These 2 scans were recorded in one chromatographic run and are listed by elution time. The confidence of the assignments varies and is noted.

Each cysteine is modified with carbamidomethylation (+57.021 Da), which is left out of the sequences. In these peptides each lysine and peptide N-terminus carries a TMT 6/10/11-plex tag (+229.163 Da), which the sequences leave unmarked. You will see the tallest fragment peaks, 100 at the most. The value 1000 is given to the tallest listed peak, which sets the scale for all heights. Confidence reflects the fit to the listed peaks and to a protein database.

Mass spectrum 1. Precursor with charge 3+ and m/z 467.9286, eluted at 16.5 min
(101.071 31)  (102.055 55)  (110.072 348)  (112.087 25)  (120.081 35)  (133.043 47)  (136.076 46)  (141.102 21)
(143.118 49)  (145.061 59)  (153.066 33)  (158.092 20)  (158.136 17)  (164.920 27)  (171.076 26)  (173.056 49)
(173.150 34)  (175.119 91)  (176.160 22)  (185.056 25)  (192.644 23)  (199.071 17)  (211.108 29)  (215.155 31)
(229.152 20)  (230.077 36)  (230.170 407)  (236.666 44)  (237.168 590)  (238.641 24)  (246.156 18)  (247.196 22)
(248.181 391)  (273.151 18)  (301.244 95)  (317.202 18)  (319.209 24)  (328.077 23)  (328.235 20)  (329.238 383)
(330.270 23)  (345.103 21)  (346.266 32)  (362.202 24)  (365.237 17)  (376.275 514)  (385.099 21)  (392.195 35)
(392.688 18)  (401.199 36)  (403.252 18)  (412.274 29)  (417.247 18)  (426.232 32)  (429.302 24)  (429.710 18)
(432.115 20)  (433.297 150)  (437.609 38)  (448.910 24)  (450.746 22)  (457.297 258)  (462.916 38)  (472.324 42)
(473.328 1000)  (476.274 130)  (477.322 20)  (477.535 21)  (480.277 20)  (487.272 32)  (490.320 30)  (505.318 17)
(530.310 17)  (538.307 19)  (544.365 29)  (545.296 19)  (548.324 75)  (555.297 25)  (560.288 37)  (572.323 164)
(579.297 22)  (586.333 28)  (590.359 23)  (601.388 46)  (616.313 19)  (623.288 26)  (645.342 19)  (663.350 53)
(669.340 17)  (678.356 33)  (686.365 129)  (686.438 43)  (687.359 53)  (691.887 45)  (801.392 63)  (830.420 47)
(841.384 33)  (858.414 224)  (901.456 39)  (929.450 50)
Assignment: VQN(+0.98)NN(+0.98)GAPK (95%)
Annotated peaks: 376.275 (y1), 473.328 (y2), 237.168 (y2^2+), 544.365 (y3), 601.388 (y4), 329.238 (b1), 457.297 (b2), 572.323 (b3), 686.365 (b4), 801.392 (b5), 858.414 (b6), 929.450 (b7), 555.297 (b3-NH3), 669.340 (b4-NH3), 841.384 (b6-NH3), 301.244 (a1), 429.302 (a2), 830.420 (a6), 901.456 (a7), 145.061 (internal N(+0.98)G-CO), 173.056 (internal N(+0.98)G), 230.077 (internal N(+0.98)N), 345.103 (internal N(+0.98)NN(+0.98)), 101.071 (imm Q), 230.170 (intact tag)

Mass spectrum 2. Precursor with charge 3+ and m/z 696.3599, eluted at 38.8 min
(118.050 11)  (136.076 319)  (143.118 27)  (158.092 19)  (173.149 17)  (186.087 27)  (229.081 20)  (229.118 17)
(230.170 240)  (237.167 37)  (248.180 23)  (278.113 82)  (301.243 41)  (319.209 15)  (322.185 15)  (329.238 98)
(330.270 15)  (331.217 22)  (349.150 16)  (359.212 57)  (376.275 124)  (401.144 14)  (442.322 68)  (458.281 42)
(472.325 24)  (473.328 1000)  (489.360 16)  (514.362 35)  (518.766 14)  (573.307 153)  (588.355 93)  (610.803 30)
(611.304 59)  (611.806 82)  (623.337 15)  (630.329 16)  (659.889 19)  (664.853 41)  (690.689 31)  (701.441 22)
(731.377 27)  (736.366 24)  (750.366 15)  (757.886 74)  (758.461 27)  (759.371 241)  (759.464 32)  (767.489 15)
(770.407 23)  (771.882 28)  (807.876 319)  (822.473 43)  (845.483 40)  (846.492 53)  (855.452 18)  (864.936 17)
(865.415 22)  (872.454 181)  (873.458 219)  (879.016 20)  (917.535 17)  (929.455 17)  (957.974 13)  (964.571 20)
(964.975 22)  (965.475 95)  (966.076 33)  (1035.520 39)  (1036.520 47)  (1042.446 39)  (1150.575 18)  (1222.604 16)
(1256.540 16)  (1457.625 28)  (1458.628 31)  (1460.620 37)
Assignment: no peptide assigned

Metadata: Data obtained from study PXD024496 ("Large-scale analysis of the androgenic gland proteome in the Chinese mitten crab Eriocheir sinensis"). In terms of species, the sample is from Eriocheir sinensis. Sample conditions: material: androgenic gland. Proteolytic enzyme: trypsin. Recorded with HCD fragmentation (instrument: Q Exactive HF).